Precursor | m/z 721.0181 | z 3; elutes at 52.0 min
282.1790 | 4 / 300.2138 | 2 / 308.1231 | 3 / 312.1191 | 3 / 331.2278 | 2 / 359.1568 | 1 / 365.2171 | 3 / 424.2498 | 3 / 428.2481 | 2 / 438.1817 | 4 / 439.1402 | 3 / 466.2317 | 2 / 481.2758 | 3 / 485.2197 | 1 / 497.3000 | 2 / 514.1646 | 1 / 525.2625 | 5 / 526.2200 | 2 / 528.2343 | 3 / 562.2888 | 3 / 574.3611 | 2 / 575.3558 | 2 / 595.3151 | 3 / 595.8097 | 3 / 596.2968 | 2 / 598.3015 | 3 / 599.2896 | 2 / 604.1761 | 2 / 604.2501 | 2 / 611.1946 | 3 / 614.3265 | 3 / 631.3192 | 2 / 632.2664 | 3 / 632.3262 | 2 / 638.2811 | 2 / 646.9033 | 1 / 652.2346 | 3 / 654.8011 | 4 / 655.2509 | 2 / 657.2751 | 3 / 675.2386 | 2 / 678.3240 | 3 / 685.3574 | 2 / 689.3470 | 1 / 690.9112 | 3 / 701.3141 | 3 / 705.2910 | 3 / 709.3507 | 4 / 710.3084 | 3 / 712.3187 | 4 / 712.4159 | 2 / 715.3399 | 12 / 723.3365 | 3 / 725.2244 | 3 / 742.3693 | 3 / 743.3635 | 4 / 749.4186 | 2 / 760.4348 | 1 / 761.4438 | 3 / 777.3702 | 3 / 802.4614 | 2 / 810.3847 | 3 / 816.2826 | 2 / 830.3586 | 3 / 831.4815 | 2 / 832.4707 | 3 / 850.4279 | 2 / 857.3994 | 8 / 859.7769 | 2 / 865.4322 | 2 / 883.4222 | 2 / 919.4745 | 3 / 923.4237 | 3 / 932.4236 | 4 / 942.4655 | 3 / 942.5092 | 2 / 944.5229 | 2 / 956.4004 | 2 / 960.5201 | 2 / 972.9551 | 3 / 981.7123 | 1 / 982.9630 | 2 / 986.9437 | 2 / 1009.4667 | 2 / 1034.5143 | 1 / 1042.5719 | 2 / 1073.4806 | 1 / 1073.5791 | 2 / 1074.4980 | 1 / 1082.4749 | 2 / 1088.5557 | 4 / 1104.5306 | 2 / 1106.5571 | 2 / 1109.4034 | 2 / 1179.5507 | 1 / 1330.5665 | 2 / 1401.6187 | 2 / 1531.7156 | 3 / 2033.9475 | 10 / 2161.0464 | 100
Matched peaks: 282.1790 is b3-NH3 | 331.2278 is y3 | 359.1568 is int TEQ | 428.2481 is b4 | 525.2625 is b5-NH3 | 528.2343 is b10-H2O^2+ | 574.3611 is y5 | 595.3151 is y10^2+ | 596.2968 is b6-NH3 | 657.2751 is b12-NH3^2+ | 678.3240 is y18^3+ | 701.3141 is b13^2+ | 715.3399 is p-NH3^3+ | 742.3693 is b7 | 760.4348 is y6 | 810.3847 is y14^2+ | 831.4815 is y7 | 857.3994 is b8 | 923.4237 is y16-NH3^2+ | 942.5092 is y8-NH3 | 972.9551 is y17-NH3^2+ | 1073.4806 is b10 | 1088.5557 is y9 | 1330.5665 is b12 | 1401.6187 is b13 | 1531.7156 is y13-NH3 | 2161.0464 is p
Top hit: KAVENAEDDTEQAWKDLAK
Conf.: firm, 99%
Modifications: none
Calculated mass: 2160.0335 Da
Intensity explained: 50%
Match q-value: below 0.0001
Taxon: Flavobacterium johnsoniae

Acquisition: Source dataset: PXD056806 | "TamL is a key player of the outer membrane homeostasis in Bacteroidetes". Sample source (organism): Flavobacterium johnsoniae. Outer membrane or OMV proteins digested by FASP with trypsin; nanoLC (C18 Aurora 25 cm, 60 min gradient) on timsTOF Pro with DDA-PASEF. Digestion was done with trypsin. The mass spectrometer was timsTOF Pro.